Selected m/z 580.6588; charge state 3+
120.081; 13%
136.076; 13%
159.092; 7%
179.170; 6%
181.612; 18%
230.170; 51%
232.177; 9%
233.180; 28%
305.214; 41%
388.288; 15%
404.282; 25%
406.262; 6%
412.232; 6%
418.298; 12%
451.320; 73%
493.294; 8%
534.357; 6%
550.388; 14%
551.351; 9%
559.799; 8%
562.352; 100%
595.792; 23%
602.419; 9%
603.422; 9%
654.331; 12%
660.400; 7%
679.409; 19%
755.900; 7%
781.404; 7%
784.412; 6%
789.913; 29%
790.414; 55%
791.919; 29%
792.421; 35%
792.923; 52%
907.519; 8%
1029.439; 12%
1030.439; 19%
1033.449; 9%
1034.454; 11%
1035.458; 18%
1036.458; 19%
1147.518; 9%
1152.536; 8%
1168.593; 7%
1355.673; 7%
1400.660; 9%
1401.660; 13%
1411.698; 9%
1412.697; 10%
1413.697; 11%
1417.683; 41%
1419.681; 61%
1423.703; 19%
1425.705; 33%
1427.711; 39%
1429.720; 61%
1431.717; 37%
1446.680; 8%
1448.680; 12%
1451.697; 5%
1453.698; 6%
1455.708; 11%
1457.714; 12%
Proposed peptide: [TMTpro]-TSIFWNDVK[TMTpro] plus a sodium ion in place of a proton (+21.982 Da), site not determined, 0.40
Measured neutral mass: 1738.955 Da
Marked peaks: 451.320 is y1, 550.388 is y2, 406.262 is b1, 493.294 is b2, 784.412 is y4-NH3, 120.081 is imm. F, 159.092 is imm. W, 305.214 is intact tag

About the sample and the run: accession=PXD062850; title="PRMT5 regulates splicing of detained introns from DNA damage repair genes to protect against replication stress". In terms of species, the sample is from Homo sapiens. The sample: material: Merkel cell carcinoma cells. Enzymatic digestion was performed using trypsin. Spectra from Orbitrap Eclipse, fragmentation method HCD.